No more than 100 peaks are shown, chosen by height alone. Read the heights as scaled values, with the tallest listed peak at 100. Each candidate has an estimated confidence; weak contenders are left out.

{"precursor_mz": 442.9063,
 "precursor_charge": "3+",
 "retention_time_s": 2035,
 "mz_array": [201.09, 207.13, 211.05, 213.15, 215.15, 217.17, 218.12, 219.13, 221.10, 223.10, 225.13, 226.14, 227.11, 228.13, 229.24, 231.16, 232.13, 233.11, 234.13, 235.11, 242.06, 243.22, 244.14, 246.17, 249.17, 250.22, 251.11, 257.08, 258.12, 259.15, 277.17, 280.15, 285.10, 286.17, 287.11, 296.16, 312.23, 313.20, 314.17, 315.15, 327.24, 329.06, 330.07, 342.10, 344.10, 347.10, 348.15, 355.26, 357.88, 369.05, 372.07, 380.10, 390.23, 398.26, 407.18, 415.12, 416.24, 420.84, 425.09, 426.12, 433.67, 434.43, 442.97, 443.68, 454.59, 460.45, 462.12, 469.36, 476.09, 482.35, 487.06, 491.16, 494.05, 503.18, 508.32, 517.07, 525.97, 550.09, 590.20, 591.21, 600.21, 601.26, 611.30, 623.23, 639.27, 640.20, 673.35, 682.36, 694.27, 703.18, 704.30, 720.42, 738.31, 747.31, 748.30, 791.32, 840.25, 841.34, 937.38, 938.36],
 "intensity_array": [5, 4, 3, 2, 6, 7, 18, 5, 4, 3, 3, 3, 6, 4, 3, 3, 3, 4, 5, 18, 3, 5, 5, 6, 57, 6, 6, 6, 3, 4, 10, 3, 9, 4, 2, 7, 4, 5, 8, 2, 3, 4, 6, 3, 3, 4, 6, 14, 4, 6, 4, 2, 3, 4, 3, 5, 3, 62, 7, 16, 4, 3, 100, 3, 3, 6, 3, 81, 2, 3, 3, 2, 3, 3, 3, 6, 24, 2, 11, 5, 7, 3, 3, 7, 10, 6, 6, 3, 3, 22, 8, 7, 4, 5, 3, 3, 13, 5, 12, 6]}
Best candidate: YILPHLNEEAK (secure)
PTMs: none
Explained intensity: 43%
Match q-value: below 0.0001
Measured neutral mass: 1325.697 Da
Order taken from the database: Y1-I2, A10-K11
Peak identities:
* 218.12 = y2 +AK
* 347.10 = y3 +E
* 476.09 = y4 +E
* 590.20 = y5 +N
* 703.18 = y6 +L
* 840.25 = y7 +H
* 420.84 = y7++
* 937.38 = y8 +P
* 469.36 = y8++
* 525.97 = y9++ +L
* 277.17 = b2 +YI
* 390.23 = b3 +L
* 426.12 = b7++
* 249.17 = a2
* 591.21 = y5 M+1
* 704.30 = y6 M+1
* 841.34 = y7 M+1
* 938.36 = y8 M+1

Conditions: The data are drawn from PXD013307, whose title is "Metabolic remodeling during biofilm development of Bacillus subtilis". Organism: Bacillus subtilis subsp. subtilis NCIB 3610 = ATCC 6051 = DSM 10. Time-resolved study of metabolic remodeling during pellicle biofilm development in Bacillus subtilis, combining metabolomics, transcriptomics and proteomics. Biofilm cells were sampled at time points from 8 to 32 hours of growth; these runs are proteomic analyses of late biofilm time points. Peptides were produced with trypsin as the protease. These are HCD spectra. Expect fragment mass errors of up to 0.5 m/z.